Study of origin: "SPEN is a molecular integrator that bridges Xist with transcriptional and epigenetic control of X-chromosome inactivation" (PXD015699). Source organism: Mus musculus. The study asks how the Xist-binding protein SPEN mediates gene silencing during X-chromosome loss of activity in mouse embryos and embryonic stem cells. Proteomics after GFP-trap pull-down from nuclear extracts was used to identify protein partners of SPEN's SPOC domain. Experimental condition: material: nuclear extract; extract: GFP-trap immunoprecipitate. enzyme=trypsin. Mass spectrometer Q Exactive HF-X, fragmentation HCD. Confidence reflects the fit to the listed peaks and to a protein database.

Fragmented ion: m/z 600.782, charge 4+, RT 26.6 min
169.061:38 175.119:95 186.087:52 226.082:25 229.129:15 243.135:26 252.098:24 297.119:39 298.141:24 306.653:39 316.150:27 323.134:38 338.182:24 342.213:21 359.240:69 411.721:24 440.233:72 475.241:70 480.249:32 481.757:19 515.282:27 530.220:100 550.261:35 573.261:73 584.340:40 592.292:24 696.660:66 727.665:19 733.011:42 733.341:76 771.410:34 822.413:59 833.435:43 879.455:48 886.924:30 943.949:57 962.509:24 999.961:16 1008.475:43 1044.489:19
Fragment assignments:
- 175.119: y1+
- 338.182: y2+
- 475.241: y3+
- 306.653: y4++
- 411.721: y6++
- 879.455: y7+
- 440.233: y7++
- 822.413: y13++
- 886.924: y14++
- 943.949: y15++
- 1008.475: y16++
- 186.087: b2+
- 298.141: y4-NH3++
- 999.961: y16-NH3++
- 169.061: b2-NH3+
- 297.119: b3-NH3+
First choice: ANQAENESTRQYEGPLHHYR
Confidence in the match: 0.99
Formula: C101H150N34O35 | Theoretical neutral mass: 2399.1003 Da | Intensity explained: 44% | Bond coverage: 11 of 19 | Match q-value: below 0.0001 | From protein: Nuclear receptor corepressor 1 (Ncor1, Q60974) | Position in protein: 2015-2034 | Organism: Mus musculus | Measured neutral mass: 2399.099 Da | Order taken from the database: A1-N2, Q3-A4, S8-E13, P15-L16